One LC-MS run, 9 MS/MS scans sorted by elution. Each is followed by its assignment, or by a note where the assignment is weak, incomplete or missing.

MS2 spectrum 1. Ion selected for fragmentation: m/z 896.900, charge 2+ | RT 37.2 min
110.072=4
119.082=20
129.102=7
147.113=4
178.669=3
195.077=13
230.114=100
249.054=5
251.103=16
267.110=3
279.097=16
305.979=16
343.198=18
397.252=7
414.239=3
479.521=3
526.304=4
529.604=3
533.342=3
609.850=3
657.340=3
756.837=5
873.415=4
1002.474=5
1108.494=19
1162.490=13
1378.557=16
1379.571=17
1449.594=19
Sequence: TQIASEC(cam)EESMEHLK via the M+1 peak
Probability correct: 0.99
Other candidates: none
Peak assignments:
110.072	Imm-H
129.102	y1-H2O
147.113	y1
230.114	b2
267.110	internal EH
343.198	b3
397.252	y3
414.239	b4
526.304	y4
657.340	y5
873.415	y7
1002.474	y8
1162.490	y9
1378.557	y11
1379.571	y11 M+1
1449.594	y12

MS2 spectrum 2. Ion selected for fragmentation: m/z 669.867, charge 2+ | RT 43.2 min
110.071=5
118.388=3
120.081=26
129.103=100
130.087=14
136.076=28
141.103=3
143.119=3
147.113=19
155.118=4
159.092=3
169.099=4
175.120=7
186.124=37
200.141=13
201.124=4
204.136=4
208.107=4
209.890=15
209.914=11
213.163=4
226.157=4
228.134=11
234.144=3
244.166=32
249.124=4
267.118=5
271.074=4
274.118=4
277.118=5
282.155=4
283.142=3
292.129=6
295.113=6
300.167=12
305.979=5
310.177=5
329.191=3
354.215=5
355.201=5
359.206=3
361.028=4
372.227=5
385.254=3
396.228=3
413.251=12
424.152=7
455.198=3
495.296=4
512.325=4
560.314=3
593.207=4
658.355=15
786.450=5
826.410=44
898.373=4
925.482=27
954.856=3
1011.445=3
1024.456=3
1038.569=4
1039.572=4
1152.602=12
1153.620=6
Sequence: GKNLVGSFYQPK via the M+1 peak
Probability correct: 0.99
Other candidates: none
Peak assignments:
120.081	Imm-F
129.103	y1-H2O
130.087	y1-NH3
136.076	Imm-Y
147.113	y1
169.099	b2-NH3
186.124	b2
200.141	internal NL-CO
226.157	y2-H2O
228.134	internal NL
244.166	y2
282.155	b3-H2O
283.142	b3-NH3
292.129	internal YQ
300.167	b3
354.215	y3-H2O
355.201	y3-NH3
372.227	y3
385.254	a4
396.228	b4-NH3
413.251	b4
495.296	b5-NH3
826.410	y7
925.482	y8
1038.569	y9
1039.572	y9 M+1
1152.602	y10

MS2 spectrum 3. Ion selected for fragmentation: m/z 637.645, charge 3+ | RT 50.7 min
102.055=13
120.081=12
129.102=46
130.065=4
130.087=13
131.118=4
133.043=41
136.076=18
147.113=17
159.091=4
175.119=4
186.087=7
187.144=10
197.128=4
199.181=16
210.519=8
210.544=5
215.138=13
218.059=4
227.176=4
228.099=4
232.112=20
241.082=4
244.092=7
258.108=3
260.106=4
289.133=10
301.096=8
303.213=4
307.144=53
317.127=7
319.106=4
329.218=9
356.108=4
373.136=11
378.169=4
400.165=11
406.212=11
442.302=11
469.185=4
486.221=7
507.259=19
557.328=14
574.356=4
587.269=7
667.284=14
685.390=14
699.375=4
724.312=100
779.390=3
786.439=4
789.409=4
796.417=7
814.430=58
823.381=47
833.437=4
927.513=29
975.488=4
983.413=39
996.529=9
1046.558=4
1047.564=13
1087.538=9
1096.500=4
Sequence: KVTIDQELC(cam)VGC(cam)TVC(cam)K via the M+1 peak
Probability correct: 0.99
Other candidates: none
Peak assignments:
102.055	Imm-E
129.102	y1-H2O
130.087	y1-NH3
133.043	Imm-C(cam)
147.113	y1
187.144	internal TI-CO
197.128	internal TI-H2O
215.138	internal TI
218.059	internal GC(cam)
232.112	internal C(cam)V-CO
244.092	internal DQ
258.108	internal QE
260.106	internal C(cam)V
289.133	y2-H2O
301.096	internal GC(cam)T-H2O
307.144	y2
317.127	internal C(cam)VG
319.106	internal GC(cam)T
329.218	b3
373.136	internal DQE
406.212	y3
442.302	b4
486.221	internal IDQE
507.259	y4
557.328	b5
667.284	y5
685.390	b6
724.312	y6
786.439	a7
796.417	b7-H2O
814.430	b7
823.381	y7
927.513	b8
983.413	y8
1087.538	b9
1096.500	y9

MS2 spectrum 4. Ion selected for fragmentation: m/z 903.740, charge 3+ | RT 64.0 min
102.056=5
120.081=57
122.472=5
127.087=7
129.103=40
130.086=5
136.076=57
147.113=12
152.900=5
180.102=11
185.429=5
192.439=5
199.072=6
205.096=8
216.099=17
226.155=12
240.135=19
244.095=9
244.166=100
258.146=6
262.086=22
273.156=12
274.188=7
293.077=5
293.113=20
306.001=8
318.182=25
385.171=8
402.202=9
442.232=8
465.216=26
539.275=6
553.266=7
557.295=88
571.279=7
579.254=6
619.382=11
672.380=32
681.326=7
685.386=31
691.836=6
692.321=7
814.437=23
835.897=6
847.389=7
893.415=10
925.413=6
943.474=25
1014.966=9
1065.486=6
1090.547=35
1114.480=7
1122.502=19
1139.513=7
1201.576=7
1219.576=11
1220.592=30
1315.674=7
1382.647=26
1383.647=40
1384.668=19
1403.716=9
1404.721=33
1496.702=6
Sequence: FGIM(ox)NTN(deam)EDSSIYEFEEKPSEPK via the M+1 peak
Probability correct: 0.75
Other candidates: FGIM(ox)NTNEDSSIYEFEEKPSEPK via the M+2 peak (0.10)
The extra dalton could be deamidation or an isotope peak.
Peak assignments (first sequence):
102.056	Imm-E
120.081	Imm-F
129.103	y1-H2O
130.086	y1-NH3
136.076	Imm-Y
147.113	y1
205.096	b2
216.099	internal NT
226.155	y2-H2O
240.135	internal EK-H2O
244.166	y2
258.146	internal EK
262.086	internal M(ox)N
293.113	internal YE
318.182	b3
442.232	y4-H2O
465.216	b4
539.275	y5-H2O
553.266	internal IYEF
557.295	y5
579.254	b5
685.386	y6
691.836	y11++
814.437	y7
943.474	y8
1014.966	y17++
1065.486	y18++
1090.547	y9
1122.502	y19++
1201.576	y10-H2O
1219.576	y10
1382.647	y11
1383.647	y11 M+1

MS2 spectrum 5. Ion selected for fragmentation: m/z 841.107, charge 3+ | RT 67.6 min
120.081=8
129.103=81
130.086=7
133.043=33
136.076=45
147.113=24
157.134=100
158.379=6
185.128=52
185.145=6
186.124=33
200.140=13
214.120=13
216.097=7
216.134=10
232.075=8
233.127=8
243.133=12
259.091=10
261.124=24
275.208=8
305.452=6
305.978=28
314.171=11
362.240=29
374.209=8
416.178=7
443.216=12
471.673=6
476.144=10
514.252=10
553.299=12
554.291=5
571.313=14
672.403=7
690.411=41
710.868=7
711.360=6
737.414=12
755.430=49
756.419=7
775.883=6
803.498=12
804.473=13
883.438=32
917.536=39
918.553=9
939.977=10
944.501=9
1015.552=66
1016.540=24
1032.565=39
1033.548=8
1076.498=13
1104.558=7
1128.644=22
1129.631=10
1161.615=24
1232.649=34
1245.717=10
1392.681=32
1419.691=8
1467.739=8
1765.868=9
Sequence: ALEEAKIPYIC(cam)AEDNLTNISKK via the M+1 peak
Probability correct: 0.99
Other candidates: none
Peak assignments:
129.103	y1-H2O
130.086	y1-NH3
133.043	Imm-C(cam)
136.076	Imm-Y
147.113	y1
157.134	a2
185.128	b2
200.140	internal AK
216.097	internal TN
216.134	internal SK
232.075	internal C(cam)A
233.127	internal PY-CO
243.133	internal LE
259.091	internal EE
261.124	internal PY
275.208	y2
314.171	b3
362.240	y3
374.209	internal IPY
443.216	b4
476.144	internal C(cam)AED
514.252	b5
672.403	y6-H2O
690.411	y6
737.414	b7-H2O
755.430	b7
803.498	y7
883.438	y15++
917.536	y8
939.977	y16++
1015.552	b9
1032.565	y9
1128.644	b10
1161.615	y10
1232.649	y11
1392.681	y12
1765.868	y15

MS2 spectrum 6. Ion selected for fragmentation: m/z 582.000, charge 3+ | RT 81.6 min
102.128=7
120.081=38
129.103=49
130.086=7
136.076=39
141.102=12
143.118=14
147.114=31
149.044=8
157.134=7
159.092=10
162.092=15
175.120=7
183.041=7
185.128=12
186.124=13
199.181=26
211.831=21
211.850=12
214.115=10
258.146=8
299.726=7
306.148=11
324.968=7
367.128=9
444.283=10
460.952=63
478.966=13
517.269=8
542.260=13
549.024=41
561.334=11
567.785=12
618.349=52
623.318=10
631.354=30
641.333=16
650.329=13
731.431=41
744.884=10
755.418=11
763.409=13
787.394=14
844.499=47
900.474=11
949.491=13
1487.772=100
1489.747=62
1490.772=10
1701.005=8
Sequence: (cam)-LSNTSVQIIIGTDVVK
Probability correct: 0.35
Other candidates: none
Peak assignments:
129.103	y1-H2O
130.086	y1-NH3
143.118	a1
147.114	y1
258.146	b2
542.260	b5-H2O
561.334	y5
618.349	y6
641.333	b6-H2O
731.431	y7
787.394	b7
900.474	b8

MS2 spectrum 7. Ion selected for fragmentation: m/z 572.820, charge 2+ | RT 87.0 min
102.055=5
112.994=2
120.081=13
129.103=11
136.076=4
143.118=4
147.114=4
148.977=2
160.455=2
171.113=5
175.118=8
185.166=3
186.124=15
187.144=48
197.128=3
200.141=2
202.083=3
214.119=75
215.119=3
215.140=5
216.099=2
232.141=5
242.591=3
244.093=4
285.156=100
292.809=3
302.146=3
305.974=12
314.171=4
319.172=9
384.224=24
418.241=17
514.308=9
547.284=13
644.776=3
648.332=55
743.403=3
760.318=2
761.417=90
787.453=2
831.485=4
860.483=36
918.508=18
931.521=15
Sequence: (carb)-GLAVITEVSGR
Probability correct: 0.85
Other candidates: none
Peak assignments:
102.055	Imm-E
143.118	internal AV-CO
171.113	internal AV
175.118	y1
186.124	a2
187.144	internal IT-CO
197.128	internal IT-H2O
214.119	b2
215.140	internal IT
232.141	y2
285.156	b3
302.146	y3-NH3
319.172	y3
384.224	b4
418.241	y4
547.284	y5
648.332	y6
743.403	y7-H2O
761.417	y7
860.483	y8
931.521	y9

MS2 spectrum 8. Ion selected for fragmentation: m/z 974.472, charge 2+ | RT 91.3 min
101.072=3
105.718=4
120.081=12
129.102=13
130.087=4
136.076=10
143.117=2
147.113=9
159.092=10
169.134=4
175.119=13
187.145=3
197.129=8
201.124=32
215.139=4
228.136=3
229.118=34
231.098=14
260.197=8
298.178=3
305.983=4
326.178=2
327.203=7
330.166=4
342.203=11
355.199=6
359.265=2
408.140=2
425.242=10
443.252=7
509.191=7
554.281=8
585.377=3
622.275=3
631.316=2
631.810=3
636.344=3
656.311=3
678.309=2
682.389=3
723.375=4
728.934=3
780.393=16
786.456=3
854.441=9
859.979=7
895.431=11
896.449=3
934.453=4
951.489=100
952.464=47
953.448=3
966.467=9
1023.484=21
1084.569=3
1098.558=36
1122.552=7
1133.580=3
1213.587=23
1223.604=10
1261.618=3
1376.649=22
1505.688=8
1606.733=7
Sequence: DLLTEYDFPGDD(-h2o)TPIVR
Probability correct: 0.70
Other candidates: DLLTEYDFPGD(-h2o)DTPIVR (0.15)
Too few site-determining ions to place the modification firmly.
Peak assignments (first sequence):
120.081	Imm-F
136.076	Imm-Y
175.119	y1
187.145	internal LT-CO
197.129	internal LT-H2O
201.124	a2
215.139	internal LT
229.118	b2
231.098	internal TE
342.203	b3
408.140	internal EYD
425.242	b4-H2O
443.252	b4
509.191	internal TEYD
554.281	b5-H2O
585.377	y5
682.389	y6
780.393	y7-NH3
854.441	y8
951.489	y9
1098.558	y10
1213.587	y11
1376.649	y12
1505.688	y13
1606.733	y14

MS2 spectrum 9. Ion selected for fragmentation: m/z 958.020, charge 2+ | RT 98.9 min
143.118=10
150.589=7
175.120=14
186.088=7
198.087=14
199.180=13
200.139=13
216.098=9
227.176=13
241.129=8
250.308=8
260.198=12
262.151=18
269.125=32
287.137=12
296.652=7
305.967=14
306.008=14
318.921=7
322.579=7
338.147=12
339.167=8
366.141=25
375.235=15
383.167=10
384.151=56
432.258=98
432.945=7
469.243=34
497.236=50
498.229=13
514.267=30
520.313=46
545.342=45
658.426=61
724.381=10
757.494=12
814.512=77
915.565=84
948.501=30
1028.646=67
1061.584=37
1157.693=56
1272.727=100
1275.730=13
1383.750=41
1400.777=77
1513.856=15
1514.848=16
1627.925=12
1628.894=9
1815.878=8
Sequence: GGTANLQDELTGVLIGLSR via the M+1 peak
Probability correct: 0.99
Other candidates: none
Peak assignments:
175.120	y1
186.088	internal AN
198.087	b3-H2O
199.180	internal LI-CO
216.098	b3
227.176	internal LI
262.151	y2
269.125	b4-H2O
287.137	b4
375.235	y3
383.167	b5-H2O
384.151	b5-NH3
432.258	y4
497.236	b6-NH3
514.267	b6
545.342	y5
658.426	y6
757.494	y7
814.512	y8
915.565	y9
1028.646	y10
1157.693	y11
1272.727	y12
1383.750	y13-NH3
1400.777	y13
1513.856	y14
1514.848	y14 M+1

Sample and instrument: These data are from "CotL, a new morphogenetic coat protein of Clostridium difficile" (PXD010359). This sample is of Clostridioides difficile 630 origin. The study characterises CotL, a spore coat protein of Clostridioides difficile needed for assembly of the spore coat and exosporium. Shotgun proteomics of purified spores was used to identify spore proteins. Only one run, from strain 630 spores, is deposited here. The sample: strain: 630; material: spores; extract: total spore proteins, urea 8 M. Proteolytic enzyme: trypsin. Acquired on Q Exactive HF with HCD.